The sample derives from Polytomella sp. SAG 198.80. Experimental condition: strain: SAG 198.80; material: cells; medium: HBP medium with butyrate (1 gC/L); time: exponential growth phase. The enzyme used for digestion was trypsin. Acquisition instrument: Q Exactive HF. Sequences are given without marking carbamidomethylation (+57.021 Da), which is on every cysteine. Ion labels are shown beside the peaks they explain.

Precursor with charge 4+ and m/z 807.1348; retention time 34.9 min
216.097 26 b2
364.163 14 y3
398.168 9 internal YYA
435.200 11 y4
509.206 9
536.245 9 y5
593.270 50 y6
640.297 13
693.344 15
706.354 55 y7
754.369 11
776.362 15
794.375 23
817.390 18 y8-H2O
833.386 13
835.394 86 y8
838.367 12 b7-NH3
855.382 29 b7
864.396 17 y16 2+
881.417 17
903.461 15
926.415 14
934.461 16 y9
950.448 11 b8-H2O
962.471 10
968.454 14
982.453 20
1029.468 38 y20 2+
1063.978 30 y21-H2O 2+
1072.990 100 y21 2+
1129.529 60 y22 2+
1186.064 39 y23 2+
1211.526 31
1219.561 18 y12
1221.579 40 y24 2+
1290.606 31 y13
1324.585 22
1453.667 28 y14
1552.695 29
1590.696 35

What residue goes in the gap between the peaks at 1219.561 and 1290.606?
Observed difference: 71.045. Matching residue: alanine (A). Residue mass: 71.037.

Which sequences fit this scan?
SQIEYYALLSGSSVHHYAGNNVELGTACGK (confidence 99%)

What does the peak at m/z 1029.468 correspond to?
m/z 1029.468 is labelled y20 2+, which refers to the last 20 residues (GSSVHHYAGNNVELGTACGK), charge 2+.

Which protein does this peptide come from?
Ribosomal protein eL8/eL30/eS12/Gadd45 domain-containing protein (PPAR00522_LOCUS7773, A0A7S0YE62, Polytomella parva), residues 58 to 87.

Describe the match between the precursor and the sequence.
By calculation the m/z is 807.1372, which means an error of -3.0 ppm.

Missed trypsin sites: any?
It has none.